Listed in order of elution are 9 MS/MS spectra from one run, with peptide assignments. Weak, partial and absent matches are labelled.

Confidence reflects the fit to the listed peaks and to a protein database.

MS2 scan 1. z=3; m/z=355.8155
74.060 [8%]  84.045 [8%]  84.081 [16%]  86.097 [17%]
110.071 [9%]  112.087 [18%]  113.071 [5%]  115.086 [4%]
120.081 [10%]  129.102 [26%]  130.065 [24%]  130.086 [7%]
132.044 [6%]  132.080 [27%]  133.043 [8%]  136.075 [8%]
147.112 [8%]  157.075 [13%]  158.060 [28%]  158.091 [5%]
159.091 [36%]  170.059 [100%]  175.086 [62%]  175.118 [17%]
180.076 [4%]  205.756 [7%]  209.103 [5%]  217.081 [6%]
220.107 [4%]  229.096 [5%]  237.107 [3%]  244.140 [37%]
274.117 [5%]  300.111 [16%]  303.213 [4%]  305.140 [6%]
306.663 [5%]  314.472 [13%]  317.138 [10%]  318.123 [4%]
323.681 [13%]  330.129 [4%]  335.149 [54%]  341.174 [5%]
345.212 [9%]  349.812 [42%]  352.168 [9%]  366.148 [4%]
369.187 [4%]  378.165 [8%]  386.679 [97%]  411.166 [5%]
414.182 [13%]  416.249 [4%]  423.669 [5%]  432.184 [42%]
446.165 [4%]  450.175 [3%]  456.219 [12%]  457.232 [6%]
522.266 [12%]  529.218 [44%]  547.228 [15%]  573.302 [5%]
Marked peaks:
112.087,imm(R-NH3)
133.043,imm(C(cam))
158.091,y(1)-NH3
159.091,imm(W)
175.086,a(1)
175.118,y(1)
217.081,y(3)-NH3^2
274.117,y(4)^2
317.138,y(2)-H2O
318.123,y(2)-NH3
335.149,y(2)
349.812,precursor-H2O^3
352.168,y(5)^2
366.148,b(5)^2
369.187,RPD internal
423.669,y(6)-NH3^2
432.184,y(6)^2
446.165,b(6)^2
450.175,y(3)
529.218,y(4)-H2O
547.228,y(4)
Putative IDs:
1. W(ox)C(cam)RPDC(cam)R	fairly high, 90%
Precursor error: -3.1 ppm
Bonds covered: 6 of 6
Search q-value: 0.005
Measured neutral mass: 1064.425 Da
Residues whose order the peaks leave open: none

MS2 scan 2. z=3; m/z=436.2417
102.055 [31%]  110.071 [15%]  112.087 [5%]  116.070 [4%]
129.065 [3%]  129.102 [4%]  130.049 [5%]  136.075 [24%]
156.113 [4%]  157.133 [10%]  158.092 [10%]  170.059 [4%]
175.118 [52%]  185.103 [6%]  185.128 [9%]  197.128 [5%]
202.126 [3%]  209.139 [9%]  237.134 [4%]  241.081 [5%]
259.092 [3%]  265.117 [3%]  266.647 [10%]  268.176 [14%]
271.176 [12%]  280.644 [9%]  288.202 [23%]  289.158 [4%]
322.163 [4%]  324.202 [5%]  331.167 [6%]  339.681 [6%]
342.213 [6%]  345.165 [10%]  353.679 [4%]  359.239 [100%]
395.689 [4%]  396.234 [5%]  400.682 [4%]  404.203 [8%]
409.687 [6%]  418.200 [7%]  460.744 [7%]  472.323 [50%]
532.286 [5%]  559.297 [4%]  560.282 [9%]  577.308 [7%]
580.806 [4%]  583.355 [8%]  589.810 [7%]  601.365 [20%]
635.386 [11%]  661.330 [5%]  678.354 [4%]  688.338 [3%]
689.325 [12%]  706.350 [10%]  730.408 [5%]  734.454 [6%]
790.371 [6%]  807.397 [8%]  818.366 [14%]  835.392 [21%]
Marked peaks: none
Putative IDs: none found
Measured neutral mass: 1305.703 Da

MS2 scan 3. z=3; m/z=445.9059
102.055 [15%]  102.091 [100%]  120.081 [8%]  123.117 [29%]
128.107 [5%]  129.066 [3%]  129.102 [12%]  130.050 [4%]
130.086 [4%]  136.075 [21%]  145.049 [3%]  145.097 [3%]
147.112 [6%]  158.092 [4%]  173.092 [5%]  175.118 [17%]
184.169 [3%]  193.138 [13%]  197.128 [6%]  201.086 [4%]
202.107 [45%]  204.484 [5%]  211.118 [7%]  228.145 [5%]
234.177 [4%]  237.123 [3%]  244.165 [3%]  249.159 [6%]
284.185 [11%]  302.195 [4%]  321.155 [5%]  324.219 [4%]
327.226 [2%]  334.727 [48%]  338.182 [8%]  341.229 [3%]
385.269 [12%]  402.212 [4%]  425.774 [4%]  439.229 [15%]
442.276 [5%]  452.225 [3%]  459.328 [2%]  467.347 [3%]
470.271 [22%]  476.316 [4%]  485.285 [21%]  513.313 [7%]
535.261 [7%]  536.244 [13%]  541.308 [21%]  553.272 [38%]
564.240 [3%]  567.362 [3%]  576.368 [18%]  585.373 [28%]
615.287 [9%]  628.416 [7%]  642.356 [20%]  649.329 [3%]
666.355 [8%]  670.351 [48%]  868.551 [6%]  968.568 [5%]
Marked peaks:
102.055,imm(E)
136.075,imm(Y)
158.092,y(1)-NH3
175.118,y(1)
211.118,b(2)-NH3
228.145,b(2)
321.155,y(2)-NH3
338.182,y(2)
341.229,b(3)
439.229,y(3)
442.276,a(4)
470.271,b(4)
535.261,y(4)-H2O
536.244,y(4)-NH3
553.272,y(4)
642.356,a(6)
649.329,y(5)-NH3
666.355,y(5)
670.351,b(6)
Putative IDs:
1. ARLEGE(me)INTYR	low, 40%
2. ARLE(me)GEINTYR	very low, 30%
3. something unlisted	very low, 30%
Localization is not certain.
Measured neutral mass: 1334.696 Da

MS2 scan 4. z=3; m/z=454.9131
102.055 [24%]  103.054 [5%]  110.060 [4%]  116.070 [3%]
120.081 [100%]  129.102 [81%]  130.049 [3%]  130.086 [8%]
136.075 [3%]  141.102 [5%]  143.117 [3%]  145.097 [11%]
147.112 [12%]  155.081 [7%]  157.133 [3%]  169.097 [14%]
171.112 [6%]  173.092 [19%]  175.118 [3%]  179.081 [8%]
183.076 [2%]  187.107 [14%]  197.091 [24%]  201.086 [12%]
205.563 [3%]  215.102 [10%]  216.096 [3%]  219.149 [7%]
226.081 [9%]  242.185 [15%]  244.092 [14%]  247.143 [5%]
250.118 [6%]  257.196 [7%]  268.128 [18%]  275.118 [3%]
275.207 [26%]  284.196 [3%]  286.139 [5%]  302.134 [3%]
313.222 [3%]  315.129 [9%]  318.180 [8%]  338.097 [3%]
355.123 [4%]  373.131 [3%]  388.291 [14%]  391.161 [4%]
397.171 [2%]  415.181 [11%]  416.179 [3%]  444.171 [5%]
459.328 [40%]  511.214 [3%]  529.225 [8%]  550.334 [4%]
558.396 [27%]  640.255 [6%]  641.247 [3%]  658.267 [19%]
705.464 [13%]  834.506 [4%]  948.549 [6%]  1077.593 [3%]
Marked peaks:
102.055,imm(E)
120.081,imm(F)
129.102,y(1)-H2O
130.086,y(1)-NH3
147.112,y(1)
171.112,a(2)
216.096,EN-CO internal
219.149,FV-CO internal
226.081,EN-H2O internal
242.185,LK internal
244.092,EN internal
247.143,FV internal
257.196,y(2)-H2O
268.128,b(3)-H2O
275.207,y(2)
284.196,VAL internal
286.139,b(3)
313.222,ALK internal
318.180,FVA internal
355.123,ENE-H2O internal
373.131,ENE internal
388.291,y(3)
391.161,NEF internal
397.171,b(4)-H2O
415.181,b(4)
459.328,y(4)
511.214,b(5)-H2O
529.225,b(5)
558.396,y(5)
640.255,b(6)-H2O
658.267,b(6)
705.464,y(6)
834.506,y(7)
948.549,y(8)
1077.593,y(9)
Putative IDs:
1. (+26)-ATSENEFVALKK	low, 55%
2. something unlisted	low, 45%
Measured neutral mass: 1361.717 Da

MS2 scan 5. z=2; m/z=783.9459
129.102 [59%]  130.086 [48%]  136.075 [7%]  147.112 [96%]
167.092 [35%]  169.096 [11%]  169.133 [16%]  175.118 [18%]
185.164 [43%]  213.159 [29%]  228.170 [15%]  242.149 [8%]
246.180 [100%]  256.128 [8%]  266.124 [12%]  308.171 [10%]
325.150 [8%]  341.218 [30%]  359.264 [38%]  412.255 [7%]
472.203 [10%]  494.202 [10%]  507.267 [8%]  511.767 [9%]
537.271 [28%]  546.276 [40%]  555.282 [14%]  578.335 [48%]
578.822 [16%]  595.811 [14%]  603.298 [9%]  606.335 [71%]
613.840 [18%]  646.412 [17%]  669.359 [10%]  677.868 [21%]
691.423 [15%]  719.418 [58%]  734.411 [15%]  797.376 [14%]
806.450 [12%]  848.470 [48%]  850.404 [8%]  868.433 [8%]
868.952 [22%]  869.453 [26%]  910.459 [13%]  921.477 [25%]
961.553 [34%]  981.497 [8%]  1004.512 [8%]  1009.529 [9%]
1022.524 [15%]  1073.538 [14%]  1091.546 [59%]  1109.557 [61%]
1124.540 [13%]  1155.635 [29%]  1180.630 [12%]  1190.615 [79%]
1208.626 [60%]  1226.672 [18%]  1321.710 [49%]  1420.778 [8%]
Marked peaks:
129.102,y(1)-H2O
130.086,y(1)-NH3
147.112,y(1)
185.164,a(2)
213.159,b(2)
228.170,y(2)-H2O
242.149,LQ internal
246.180,y(2)
266.124,AH(cam) internal
308.171,H(cam)I internal
341.218,b(3)
359.264,y(3)
412.255,b(4)
507.267,LQAH(cam) internal
511.767,b(9)^2
546.276,b(10)-H2O^2
555.282,b(10)^2
578.335,a(5)
595.811,b(11)-H2O^2
606.335,b(5)
613.840,y(11)^2
646.412,y(6)
669.359,y(12)-NH3^2
677.868,y(12)^2
691.423,a(6)
719.418,b(6)
734.411,y(13)^2
806.450,b(7)
848.470,y(8)
921.477,b(8)
961.553,y(9)
1004.512,b(9)-H2O
1022.524,b(9)
1091.546,b(10)-H2O
1109.557,b(10)
1155.635,y(10)
1180.630,a(11)
1190.615,b(11)-H2O
1208.626,b(11)
1226.672,y(11)
1321.710,b(12)
1420.778,b(13)
Putative IDs:
1. VLQAH(cam)ISDTSVIVK	fairly high, 90%
Precursor error: -0.3 ppm
Bonds covered: 13 of 13
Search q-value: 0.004
Measured neutral mass: 1565.877 Da
Residues whose order the peaks leave open: none

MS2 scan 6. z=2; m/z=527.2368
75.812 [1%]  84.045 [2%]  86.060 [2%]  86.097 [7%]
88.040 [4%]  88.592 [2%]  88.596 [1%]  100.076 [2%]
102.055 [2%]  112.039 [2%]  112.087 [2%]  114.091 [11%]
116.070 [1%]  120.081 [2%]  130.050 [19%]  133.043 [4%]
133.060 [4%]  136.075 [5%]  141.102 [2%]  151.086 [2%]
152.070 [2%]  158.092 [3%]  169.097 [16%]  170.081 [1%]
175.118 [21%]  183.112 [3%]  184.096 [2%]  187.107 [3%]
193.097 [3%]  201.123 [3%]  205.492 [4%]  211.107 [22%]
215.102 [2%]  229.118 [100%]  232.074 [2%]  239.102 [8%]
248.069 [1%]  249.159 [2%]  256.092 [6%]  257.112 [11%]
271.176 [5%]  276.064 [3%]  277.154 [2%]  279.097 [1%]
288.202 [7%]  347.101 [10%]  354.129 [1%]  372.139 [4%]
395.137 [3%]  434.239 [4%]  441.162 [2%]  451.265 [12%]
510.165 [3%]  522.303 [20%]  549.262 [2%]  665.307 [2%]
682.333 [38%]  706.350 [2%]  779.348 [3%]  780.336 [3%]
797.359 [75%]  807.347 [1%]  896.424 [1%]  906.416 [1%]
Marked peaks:
86.097,imm(L/I)
88.040,imm(D)
112.087,imm(R-NH3)
130.050,a(1)
133.043,imm(C(cam))
136.075,imm(Y)
158.092,y(1)-NH3
175.118,y(1)
187.107,VD-CO internal
215.102,VD internal
229.118,a(2)
232.074,C(cam)A internal
239.102,b(2)-H2O
248.069,DC(cam)-CO internal
249.159,YL-CO internal
257.112,b(2)
271.176,y(2)-NH3
276.064,DC(cam) internal
277.154,YL internal
288.202,y(2)
347.101,DC(cam)A internal
354.129,b(3)-H2O
372.139,b(3)
395.137,C(cam)AY internal
434.239,y(3)-NH3
451.265,y(3)
510.165,DC(cam)AY internal
522.303,y(4)
665.307,y(5)-NH3
682.333,y(5)
779.348,y(6)-H2O
780.336,y(6)-NH3
797.359,y(6)
896.424,y(7)
Putative IDs:
1. (ac)-DVDC(cam)AYLR	fairly high, 85%
2. something unlisted	very low, 15%
Precursor error: -0.6 ppm
Bonds covered: 7 of 7
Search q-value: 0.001
Measured neutral mass: 1052.459 Da
Residues whose order the peaks leave open: none

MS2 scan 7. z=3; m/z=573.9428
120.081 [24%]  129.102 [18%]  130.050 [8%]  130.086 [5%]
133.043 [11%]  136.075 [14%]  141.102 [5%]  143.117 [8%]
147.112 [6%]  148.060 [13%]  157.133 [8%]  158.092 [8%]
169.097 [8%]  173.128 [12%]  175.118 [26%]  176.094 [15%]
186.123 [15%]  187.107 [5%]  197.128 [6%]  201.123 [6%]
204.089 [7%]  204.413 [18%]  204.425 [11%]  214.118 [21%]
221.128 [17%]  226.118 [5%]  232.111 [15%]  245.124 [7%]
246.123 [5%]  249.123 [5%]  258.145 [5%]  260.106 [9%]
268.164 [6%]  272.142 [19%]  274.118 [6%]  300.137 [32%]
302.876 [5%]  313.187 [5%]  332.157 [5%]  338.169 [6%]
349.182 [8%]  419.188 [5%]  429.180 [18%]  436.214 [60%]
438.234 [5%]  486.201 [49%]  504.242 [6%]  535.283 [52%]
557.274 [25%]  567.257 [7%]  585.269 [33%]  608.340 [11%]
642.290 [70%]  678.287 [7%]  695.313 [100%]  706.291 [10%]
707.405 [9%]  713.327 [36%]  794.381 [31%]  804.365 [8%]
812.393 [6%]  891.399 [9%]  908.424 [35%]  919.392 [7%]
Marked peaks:
133.043,imm(C(cam))
158.092,y(1)-NH3
169.097,VS-H2O internal
175.118,y(1)
186.123,VN-CO internal
187.107,VS internal
214.118,VN internal
232.111,VC(cam)-CO internal
245.124,y(2)-NH3
260.106,VC(cam) internal
272.142,a(2)
300.137,b(2)
313.187,VNV internal
332.157,y(3)-NH3
349.182,y(3)
419.188,y(4)-NH3
429.180,b(3)
436.214,y(4)
486.201,b(4)
535.283,y(5)
557.274,a(5)
567.257,b(5)-H2O
585.269,b(5)
642.290,b(6)
678.287,y(6)-NH3
695.313,y(6)
713.327,b(7)
794.381,y(7)
812.393,b(8)
891.399,y(8)-NH3
908.424,y(8)
Putative IDs:
1. (+26)-LC(cam)EGVGAVNVC(cam)VSSSR	fairly high, 90%
Precursor error: -0.8 ppm
Bonds covered: 13 of 15
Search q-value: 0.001
Measured neutral mass: 1718.807 Da
Residues whose order the peaks leave open: L1-C2

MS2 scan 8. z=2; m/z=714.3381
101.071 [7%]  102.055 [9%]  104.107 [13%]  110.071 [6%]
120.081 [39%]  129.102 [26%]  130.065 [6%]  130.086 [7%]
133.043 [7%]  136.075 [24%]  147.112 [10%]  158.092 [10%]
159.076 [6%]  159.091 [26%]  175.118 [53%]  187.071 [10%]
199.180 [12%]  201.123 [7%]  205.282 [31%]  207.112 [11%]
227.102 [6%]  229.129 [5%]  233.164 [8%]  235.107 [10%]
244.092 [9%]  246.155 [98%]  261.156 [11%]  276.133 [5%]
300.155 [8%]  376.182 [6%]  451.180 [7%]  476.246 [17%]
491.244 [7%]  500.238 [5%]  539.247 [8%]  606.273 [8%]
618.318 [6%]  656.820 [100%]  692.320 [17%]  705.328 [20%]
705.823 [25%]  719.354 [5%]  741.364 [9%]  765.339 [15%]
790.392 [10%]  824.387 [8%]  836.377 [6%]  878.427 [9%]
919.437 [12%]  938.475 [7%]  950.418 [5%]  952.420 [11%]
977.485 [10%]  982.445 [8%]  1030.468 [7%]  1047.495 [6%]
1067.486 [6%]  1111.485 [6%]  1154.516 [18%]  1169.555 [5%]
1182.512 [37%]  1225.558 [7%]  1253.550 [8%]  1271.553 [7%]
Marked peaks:
102.055,imm(E)
158.092,y(1)-NH3
159.076,a(2)
175.118,y(1)
187.071,b(2)
229.129,y(2)-NH3
246.155,y(2)
300.155,b(3)
451.180,b(4)
476.246,y(4)
656.820,y(12)^2
705.328,precursor-H2O^2
705.823,precursor-NH3^2
952.420,b(9)
977.485,y(9)
1111.485,y(10)-NH3
1154.516,a(11)
1182.512,b(11)
1225.558,a(12)
1253.550,b(12)
Putative IDs:
1. DALESTLAETEAR plus a sodium ion in place of a proton (+21.982 Da), site not determined	fairly high, 90%
Measured neutral mass: 1426.662 Da

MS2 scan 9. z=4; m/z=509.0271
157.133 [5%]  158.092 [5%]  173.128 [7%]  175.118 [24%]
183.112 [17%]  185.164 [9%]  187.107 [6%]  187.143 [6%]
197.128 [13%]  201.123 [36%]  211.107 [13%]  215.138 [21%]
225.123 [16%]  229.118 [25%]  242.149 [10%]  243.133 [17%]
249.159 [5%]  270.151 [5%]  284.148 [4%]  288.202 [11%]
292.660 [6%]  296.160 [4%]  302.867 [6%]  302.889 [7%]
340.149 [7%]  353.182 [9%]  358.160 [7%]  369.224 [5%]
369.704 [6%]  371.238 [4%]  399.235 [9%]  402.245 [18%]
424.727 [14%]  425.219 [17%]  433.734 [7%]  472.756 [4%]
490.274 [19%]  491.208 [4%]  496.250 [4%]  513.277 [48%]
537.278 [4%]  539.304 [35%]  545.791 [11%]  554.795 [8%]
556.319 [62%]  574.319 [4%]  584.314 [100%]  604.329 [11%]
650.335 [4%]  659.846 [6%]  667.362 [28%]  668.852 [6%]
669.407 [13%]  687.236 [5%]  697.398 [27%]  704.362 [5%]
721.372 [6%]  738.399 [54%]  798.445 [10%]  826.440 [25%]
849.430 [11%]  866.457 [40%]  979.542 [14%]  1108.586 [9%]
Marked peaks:
158.092,y(1)-NH3
173.128,TV-CO internal
175.118,y(1)
183.112,TV-H2O internal
201.123,TV internal
211.107,EV-H2O internal
215.138,LE-CO internal
225.123,LE-H2O internal
229.118,EV internal
242.149,LQ internal
243.133,LE internal
284.148,b(5)-NH3^2
288.202,y(2)
292.660,b(5)^2
340.149,EVE-H2O internal
358.160,EVE internal
369.704,y(6)^2
371.238,a(3)
399.235,b(3)
402.245,y(3)
425.219,y(7)-NH3^2
433.734,y(7)^2
490.274,y(8)^2
496.250,b(4)-NH3
513.277,b(4)
539.304,y(4)
545.791,y(9)-H2O^2
554.795,y(9)^2
556.319,a(5)
584.314,b(5)
604.329,y(10)^2
650.335,y(5)-NH3
659.846,y(11)-H2O^2
667.362,y(5)
668.852,y(11)^2
669.407,a(6)
697.398,b(6)
721.372,y(6)-NH3
738.399,y(6)
798.445,a(7)
826.440,b(7)
849.430,y(7)-NH3
866.457,y(7)
979.542,y(8)
1108.586,y(9)
Putative IDs:
1. (ac)-RTVNALEVELQAQHNLR	fairly high, 85%
2. something unlisted	very low, 15%
Precursor error: -1.0 ppm
Bonds covered: 14 of 16
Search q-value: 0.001
Measured neutral mass: 2032.079 Da
Residues whose order the peaks leave open: R1-V3

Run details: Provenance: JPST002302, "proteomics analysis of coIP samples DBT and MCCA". Derived from Mus musculus. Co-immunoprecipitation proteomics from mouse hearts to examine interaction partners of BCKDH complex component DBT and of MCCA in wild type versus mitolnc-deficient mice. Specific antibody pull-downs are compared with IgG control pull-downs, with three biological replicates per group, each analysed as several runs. Protease for the digest: trypsin. Instrument = Q Exactive; fragmentation = HCD.